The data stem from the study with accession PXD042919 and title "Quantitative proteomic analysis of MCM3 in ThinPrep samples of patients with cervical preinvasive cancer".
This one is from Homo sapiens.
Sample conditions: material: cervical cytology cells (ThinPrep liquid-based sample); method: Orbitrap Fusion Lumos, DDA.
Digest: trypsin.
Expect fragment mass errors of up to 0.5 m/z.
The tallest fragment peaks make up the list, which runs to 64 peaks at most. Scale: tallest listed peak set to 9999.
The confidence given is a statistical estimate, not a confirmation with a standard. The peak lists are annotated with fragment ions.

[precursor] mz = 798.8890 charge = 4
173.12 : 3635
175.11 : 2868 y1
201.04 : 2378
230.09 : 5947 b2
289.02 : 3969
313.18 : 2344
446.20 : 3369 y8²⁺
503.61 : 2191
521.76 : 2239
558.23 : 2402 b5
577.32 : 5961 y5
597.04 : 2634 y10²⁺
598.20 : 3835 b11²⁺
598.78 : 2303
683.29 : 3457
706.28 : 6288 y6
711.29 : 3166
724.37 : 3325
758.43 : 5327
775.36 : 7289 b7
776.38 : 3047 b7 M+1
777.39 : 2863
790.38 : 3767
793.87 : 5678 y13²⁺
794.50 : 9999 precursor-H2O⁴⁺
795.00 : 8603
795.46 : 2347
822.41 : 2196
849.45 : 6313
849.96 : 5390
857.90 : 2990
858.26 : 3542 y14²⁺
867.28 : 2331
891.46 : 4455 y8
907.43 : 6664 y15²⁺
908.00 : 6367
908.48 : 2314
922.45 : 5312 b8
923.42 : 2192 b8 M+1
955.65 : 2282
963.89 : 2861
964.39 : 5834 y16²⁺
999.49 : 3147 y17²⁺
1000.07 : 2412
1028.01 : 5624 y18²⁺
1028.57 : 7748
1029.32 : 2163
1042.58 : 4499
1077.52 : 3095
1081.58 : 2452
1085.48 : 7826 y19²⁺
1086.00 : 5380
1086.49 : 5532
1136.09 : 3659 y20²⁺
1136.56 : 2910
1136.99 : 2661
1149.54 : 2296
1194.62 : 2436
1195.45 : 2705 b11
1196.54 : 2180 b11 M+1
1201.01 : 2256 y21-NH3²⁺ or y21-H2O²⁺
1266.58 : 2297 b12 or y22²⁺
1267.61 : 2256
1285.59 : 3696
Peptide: KTQTVCNFTDGALVQHQEWDGKESTITR
ID confidence: 98%
Modified residues: none
Precursor error: -1.2 ppm
Explained intensity: 47%
From protein: Fatty acid-binding protein 5 (FABP5, Q01469)
Residues: 82-109
Species: Homo sapiens